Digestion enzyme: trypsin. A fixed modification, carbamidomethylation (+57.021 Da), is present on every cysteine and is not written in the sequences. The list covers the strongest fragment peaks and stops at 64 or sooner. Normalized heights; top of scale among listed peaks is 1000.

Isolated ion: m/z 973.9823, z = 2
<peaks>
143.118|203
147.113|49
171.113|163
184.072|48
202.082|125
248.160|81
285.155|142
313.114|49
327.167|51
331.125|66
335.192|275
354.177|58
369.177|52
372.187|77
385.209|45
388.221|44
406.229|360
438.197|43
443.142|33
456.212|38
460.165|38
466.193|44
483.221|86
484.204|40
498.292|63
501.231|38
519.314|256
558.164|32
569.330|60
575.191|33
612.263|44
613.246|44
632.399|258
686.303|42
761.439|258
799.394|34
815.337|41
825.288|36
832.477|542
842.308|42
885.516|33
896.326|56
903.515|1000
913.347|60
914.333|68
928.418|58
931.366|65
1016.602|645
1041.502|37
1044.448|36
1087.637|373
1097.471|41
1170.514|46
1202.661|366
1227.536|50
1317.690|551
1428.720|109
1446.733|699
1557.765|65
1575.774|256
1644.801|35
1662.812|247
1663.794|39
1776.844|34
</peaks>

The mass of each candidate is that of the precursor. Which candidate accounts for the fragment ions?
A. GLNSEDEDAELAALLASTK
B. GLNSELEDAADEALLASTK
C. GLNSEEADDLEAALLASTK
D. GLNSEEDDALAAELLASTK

GLNSEEDDALAAELLASTK, candidate D.

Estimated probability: 99%
Interpreted peaks:
| m/z | ion |
|---|---|
| 147.113 | y1 |
| 248.160 | y2 |
| 335.192 | y3 |
| 406.229 | y4 |
| 519.314 | y5 |
| 632.399 | y6 |
| 761.439 | y7 |
| 832.477 | y8 |
| 903.515 | y9 |
| 1016.602 | y10 |
| 1087.637 | y11 |
| 1202.661 | y12 |
| 1317.690 | y13 |
| 1446.733 | y14 |
| 1575.774 | y15 |
| 1662.812 | y16 |
| 1776.844 | y17 |
| 171.113 | b2 |
| 285.155 | b3 |
| 372.187 | b4 |
| 501.231 | b5 |
| 931.366 | b9 |
| 1044.448 | b10 |
| 388.221 | y4-H2O |
| 1428.720 | y14-H2O |
| 1557.765 | y15-H2O |
| 1644.801 | y16-H2O |
| 354.177 | b4-H2O |
| 483.221 | b5-H2O |
| 484.204 | b5-NH3 |
| 612.263 | b6-H2O |
| 613.246 | b6-NH3 |
| 842.308 | b8-H2O |
| 913.347 | b9-H2O |
| 914.333 | b9-NH3 |
| 1097.471 | b11-H2O |
| 143.118 | a2 |
| 184.072 | int NS-H2O |
| 202.082 | int NS |
| 313.114 | int NSE-H2O |
| 331.125 | int NSE |
| 385.209 | int LAAE |
| 460.165 | int NSEE |